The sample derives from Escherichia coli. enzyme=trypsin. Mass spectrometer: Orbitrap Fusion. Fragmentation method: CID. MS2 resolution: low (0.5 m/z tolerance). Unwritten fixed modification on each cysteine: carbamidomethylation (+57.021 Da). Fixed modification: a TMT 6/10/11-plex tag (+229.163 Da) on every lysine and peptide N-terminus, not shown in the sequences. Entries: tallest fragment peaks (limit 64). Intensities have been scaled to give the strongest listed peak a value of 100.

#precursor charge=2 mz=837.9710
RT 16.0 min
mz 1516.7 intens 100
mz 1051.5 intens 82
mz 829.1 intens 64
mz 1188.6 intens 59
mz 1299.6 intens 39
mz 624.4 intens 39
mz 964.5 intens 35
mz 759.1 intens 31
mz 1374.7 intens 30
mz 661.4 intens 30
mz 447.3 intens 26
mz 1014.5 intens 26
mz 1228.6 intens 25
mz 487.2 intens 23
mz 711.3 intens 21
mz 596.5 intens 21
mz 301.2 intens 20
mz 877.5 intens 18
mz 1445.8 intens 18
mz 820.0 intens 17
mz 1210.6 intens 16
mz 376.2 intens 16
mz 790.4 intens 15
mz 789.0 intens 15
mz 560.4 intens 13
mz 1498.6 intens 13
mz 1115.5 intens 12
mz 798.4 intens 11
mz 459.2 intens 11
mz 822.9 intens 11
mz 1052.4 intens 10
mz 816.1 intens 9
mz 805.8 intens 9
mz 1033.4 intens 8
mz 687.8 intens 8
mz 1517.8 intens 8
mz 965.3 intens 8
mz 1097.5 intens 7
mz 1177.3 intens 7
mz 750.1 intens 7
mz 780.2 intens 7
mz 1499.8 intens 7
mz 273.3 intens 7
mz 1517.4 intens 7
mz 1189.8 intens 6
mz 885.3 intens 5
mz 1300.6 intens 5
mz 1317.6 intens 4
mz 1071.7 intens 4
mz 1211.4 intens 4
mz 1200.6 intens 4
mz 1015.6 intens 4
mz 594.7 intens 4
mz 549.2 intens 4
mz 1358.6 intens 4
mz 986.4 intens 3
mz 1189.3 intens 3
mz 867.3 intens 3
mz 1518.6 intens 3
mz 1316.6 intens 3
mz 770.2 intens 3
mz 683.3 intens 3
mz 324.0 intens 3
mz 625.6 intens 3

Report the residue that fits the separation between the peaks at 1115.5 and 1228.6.
The gap amounts to 113.1; the matching residue is leucine or isoleucine (L/I) at residue mass 113.1.

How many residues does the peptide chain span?
Its length is 11 residues.

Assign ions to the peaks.
376.2 → y1 +K
447.3 → y2 +A
560.4 → y3 +I
661.4 → y4 +T
790.4 → y5 +E
877.5 → y6 +S
964.5 → y7 +S
1051.5 → y8 +S
1188.6 → y9 +H
594.7 → y9^2
1374.7 → y10 +W
687.8 → y10^2
301.2 → b1 +A
487.2 → b2 +W
624.4 → b3 +H
711.3 → b4 +S
798.4 → b5 +S
885.3 → b6 +S
1014.5 → b7 +E
1115.5 → b8 +T
1228.6 → b9 +I
1299.6 → b10 +A
780.2 → b5-18
867.3 → b6-18
1097.5 → b8-18
1210.6 → b9-18
273.3 → a1
459.2 → a2
683.3 → a4
986.4 → a7
1200.6 → a9
829.1 → p-18^2
1015.6 → b7 isotope
1052.4 → y8 isotope
1211.4 → b9-18 isotope
1300.6 → b10 isotope

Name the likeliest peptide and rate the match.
{"AWHSSSETIAK": "99%"}

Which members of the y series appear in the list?
y1, y2, y3, y4, y5, y6, y7, y8, y9 and y10.

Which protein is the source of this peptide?
Alkyl hydroperoxide reductase C (ahpC, P0AE10), residues 81 to 91.